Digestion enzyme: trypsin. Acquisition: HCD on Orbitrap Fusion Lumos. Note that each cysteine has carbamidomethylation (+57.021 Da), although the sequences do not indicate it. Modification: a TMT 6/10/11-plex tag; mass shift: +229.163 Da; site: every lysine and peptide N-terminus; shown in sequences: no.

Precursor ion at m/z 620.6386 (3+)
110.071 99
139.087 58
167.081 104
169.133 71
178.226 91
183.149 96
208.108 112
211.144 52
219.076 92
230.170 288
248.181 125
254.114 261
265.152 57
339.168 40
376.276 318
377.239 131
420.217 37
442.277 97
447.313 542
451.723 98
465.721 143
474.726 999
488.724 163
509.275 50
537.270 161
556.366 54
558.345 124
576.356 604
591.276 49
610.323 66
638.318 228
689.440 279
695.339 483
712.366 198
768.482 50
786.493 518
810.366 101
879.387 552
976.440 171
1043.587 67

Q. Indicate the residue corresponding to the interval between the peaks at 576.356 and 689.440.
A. The two peaks differ by 113.084; this matches leucine or isoleucine (L/I), residue mass 113.084.

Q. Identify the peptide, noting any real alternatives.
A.
1) FCTGDS[Phospho]PPLEAK [99%]

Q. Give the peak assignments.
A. PL-CO internal at 183.15; PL internal at 211.14; tag ion at 230.17; y1 at 376.28; b1 at 377.24; y6++ at 442.28; y2 at 447.31; a2 at 509.28; b2 at 537.27; y3-H2O at 558.35; y3 at 576.36; a3 at 610.32; b3 at 638.32; y4 at 689.44; b4 at 695.34; y5-H2O at 768.48; y5 at 786.49; b5 at 810.37; b6-H3PO4 at 879.39; b7-H3PO4 at 976.44

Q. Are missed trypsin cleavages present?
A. No missed cleavages.

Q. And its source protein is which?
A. Ankyrin repeat domain-containing protein SOWAHC (Sowahc, Q8C0J6), residues 77 to 88.